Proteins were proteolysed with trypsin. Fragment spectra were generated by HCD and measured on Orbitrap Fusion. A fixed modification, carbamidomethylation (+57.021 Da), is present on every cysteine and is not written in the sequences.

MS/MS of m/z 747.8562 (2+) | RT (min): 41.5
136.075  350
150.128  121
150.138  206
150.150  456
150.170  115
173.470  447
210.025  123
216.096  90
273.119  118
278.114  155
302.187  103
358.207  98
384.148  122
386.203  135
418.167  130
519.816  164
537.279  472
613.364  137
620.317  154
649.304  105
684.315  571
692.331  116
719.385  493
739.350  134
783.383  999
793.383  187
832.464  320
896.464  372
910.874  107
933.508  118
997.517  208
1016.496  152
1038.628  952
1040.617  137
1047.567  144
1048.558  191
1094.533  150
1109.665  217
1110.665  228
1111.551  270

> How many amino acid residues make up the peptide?
It has 13 residues.

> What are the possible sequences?
YGYNTIVM(ox)GASFR (confidence 0.99)

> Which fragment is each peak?
537.279 (y5) | 684.315 (y6 +M(ox)) | 783.383 (y7 +V) | 896.464 (y8 +I) | 997.517 (y9 +T) | 1111.551 (y10 +N) | 384.148 (b3 +YGY) | 620.317 (y6-CH4SO) | 719.385 (y7-CH4SO) | 832.464 (y8-CH4SO) | 1094.533 (y10-NH3) | 793.383 (b7-H2O) | 739.350 (precursor-NH3++) | 216.096 (int(GAS)) | 136.075 (Y immonium)

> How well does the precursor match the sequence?
The m/z calculates to 747.8559, so the error is +0.4 ppm.